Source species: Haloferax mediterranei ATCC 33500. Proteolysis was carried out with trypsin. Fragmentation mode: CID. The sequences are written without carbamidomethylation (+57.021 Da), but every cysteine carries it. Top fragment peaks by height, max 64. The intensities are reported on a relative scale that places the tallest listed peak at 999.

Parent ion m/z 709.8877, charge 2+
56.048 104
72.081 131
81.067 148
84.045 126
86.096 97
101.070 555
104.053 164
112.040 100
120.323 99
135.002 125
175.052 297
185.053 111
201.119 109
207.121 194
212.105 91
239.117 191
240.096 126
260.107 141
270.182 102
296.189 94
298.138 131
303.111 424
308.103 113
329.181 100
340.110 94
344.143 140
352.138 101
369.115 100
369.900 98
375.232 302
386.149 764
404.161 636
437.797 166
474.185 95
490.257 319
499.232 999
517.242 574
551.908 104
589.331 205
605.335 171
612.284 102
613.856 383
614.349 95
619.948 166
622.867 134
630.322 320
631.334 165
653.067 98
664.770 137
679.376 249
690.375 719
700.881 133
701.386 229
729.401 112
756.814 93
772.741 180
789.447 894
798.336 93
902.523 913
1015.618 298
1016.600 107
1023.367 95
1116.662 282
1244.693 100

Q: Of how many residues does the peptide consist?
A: Length: 12 residues.

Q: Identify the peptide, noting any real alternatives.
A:
* [Carbamyl]-MQTLLVTVDSLR (90%)

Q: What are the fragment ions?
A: 72.081 is immonium V, 84.045 is immonium Q-NH3, 86.096 is immonium L/I, 101.070 is immonium Q, 104.053 is immonium M, 175.052 is b1, 303.111 is b2, 375.232 is y3, 386.149 is b3-H2O, 404.161 is b3, 490.257 is y4, 499.232 is b4-H2O, 517.242 is b4, 589.331 is y5, 613.856 is y11-H2O^2, 614.349 is y11-NH3^2, 622.867 is y11^2, 630.322 is b5, 690.375 is y6, 700.881 is p-H2O^2, 701.386 is p-NH3^2, 729.401 is b6, 789.447 is y7, 902.523 is y8, 1015.618 is y9, 1116.662 is y10

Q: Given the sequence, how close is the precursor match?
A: Error in ppm: +0.7 (calculated m/z 709.8872).

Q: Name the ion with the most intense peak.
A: It is b4-H2O at m/z 499.232: the first 4 residues (MQTL), charge 1+ after loss of water.

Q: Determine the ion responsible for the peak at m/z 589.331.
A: m/z 589.331 represents y5, namely the last 5 residues (VDSLR), charge 1+.